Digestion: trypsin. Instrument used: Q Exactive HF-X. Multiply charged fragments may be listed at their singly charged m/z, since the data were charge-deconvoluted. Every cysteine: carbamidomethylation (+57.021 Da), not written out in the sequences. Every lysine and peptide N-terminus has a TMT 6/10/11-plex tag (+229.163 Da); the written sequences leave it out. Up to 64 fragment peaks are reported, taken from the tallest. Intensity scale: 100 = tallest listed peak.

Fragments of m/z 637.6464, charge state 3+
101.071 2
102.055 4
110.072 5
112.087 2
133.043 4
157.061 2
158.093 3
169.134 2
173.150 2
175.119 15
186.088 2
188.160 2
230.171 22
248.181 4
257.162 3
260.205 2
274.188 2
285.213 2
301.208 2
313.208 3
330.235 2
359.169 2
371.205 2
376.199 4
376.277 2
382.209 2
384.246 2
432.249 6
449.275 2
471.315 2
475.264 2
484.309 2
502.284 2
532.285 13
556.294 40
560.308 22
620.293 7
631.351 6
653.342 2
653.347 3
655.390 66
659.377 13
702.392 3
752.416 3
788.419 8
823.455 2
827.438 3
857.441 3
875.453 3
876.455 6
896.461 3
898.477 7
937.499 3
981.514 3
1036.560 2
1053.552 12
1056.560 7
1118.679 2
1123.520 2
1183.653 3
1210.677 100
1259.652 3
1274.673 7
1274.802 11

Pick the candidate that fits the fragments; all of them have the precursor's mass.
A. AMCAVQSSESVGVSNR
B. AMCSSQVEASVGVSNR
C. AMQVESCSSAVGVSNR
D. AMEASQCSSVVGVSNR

AMQVESCSSAVGVSNR, choice C. The number of matched b and y ions is 7 for A, 7 for B, 14 for C and 7 for D.

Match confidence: very strong, 99%
Marked peaks: 230.171 -> intact tag; 560.308 -> b3; 175.119 -> y1; 532.285 -> y5; 659.377 -> b4; 788.419 -> b5; 432.249 -> b2; 631.351 -> y6; 876.455 -> y9; 102.055 -> immonium E; 376.199 -> y3; 133.043 -> immonium C(cam); 702.392 -> y7; 158.093 -> y1-NH3; 857.441 -> b6-H2O; 875.453 -> b6; 301.208 -> b1; 112.087 -> immonium R-NH3; 359.169 -> y3-NH3; 101.071 -> immonium Q; 475.264 -> y4; 1123.520 -> y11